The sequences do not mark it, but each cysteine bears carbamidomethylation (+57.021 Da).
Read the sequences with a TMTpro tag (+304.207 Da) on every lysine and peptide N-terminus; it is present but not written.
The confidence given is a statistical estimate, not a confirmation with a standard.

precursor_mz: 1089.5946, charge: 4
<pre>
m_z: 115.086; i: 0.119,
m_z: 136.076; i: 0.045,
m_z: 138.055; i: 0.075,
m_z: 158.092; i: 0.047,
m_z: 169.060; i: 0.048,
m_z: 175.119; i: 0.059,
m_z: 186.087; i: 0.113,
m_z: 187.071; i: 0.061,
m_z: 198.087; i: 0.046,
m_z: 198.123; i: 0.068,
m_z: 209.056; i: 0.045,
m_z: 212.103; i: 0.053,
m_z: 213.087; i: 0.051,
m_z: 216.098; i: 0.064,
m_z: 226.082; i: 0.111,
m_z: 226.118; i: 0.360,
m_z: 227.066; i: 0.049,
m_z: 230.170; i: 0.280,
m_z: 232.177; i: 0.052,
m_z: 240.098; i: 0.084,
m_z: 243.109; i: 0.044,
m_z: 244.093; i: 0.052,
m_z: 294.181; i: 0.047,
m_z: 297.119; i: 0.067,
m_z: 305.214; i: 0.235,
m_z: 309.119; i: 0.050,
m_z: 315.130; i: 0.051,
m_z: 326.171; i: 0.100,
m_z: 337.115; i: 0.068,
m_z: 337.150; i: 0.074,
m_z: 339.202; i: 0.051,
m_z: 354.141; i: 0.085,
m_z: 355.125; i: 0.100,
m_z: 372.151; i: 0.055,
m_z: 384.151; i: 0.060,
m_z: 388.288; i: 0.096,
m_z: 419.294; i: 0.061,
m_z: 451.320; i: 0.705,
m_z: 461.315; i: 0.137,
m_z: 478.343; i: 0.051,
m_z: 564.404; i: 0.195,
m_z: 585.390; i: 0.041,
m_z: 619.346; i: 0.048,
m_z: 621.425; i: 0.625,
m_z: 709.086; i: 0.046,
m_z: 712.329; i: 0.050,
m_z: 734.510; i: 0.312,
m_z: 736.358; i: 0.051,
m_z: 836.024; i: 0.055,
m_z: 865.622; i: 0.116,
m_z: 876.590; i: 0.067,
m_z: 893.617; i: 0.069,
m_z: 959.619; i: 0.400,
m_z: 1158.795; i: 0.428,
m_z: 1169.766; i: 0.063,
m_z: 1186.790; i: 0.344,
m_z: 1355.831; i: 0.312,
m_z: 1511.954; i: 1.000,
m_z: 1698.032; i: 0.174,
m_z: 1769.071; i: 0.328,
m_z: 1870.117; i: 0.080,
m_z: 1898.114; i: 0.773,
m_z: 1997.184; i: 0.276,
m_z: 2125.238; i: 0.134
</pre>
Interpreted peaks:
mz,ion
158.09,int(QG-CO)
169.06,int(GE-H2O)
186.09,int(QG)
187.07,int(GE)
198.09,int(QS-H2O)
198.12,int(PQ-CO)
216.10,int(QS)
226.12,int(PQ)
243.11,int(QN)
244.09,int(DQ)
294.18,int(PPV)
297.12,int(QGE-H2O)
305.21,cleaved tag
315.13,int(QGE)
326.17,int(PLD)
339.20,int(PQL)
372.15,int(DQQ)
451.32,y1
461.32,b1
564.40,y2
585.39,b5-NH3(2+)
619.35,int(PPVPLD)
621.43,y3
709.09,b13(3+)
712.33,int(PLDWAE)
734.51,y4
865.62,a2
876.59,b2-NH3
893.62,b2
959.62,y6
1158.80,a5
1169.77,b5-NH3
1186.79,b5
1511.95,b8
1698.03,b9
1769.07,b10
1870.12,a11
1898.11,b11
1997.18,b12
2125.24,b13
Peptide candidates:
1. RKPPVPLDWAEVQSQGEANADQQNEPQLGLK (prob. 90%)
Modifications: only the fixed ones
Chemical formula: C173[13C]21H311N47[15N]6O59
Monoisotopic mass: 4354.3491 Da
Precursor mass error: +0.0 ppm
Explained intensity: 79%
Bond coverage: 14 of 30
Source protein: SUMO-activating enzyme subunit 2 (Uba2, Q9Z1F9)
Position in protein: 276-306
Taxon: Mus musculus
Order not shown by the fragments: P3-V5, P6-D8, S14-E25, P26-Q27

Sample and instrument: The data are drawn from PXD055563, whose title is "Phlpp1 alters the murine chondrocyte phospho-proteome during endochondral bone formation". Sample origin: Mus musculus. Sample details: material: chondrocytes; extract: total protein (unenriched); fraction: 08. Digestion of the proteins employed trypsin. Acquired on Orbitrap Fusion Lumos.